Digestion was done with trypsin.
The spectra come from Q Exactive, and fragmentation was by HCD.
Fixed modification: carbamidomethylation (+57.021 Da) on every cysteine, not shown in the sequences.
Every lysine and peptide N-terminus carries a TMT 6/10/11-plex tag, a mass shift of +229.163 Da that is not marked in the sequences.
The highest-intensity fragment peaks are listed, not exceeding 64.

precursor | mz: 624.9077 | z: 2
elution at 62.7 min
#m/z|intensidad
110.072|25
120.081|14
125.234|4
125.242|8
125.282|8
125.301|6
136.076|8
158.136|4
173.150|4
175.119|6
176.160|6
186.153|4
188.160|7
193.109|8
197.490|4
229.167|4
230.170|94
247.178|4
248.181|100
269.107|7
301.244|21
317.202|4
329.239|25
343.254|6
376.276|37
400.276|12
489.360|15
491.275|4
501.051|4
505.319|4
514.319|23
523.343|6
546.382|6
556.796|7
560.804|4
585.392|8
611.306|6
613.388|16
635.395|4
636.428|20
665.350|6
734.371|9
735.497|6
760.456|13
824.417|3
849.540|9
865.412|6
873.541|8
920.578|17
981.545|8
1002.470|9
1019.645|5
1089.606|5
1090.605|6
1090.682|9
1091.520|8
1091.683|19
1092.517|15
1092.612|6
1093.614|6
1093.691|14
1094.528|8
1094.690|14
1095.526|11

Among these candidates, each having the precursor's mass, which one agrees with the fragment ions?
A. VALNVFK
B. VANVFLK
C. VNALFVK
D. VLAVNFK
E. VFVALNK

The peptide is VANVFLK (B).

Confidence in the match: secure, 99%
Peaks accounted for:
  120.081 imm(F)
  230.170 whole tag
  301.244 a1
  329.239 b1
  376.276 y1
  400.276 b2
  489.360 y2
  514.319 b3
  585.392 a4
  613.388 b4
  636.428 y3
  735.497 y4
  760.456 b5
  849.540 y5
  873.541 b6
  920.578 y6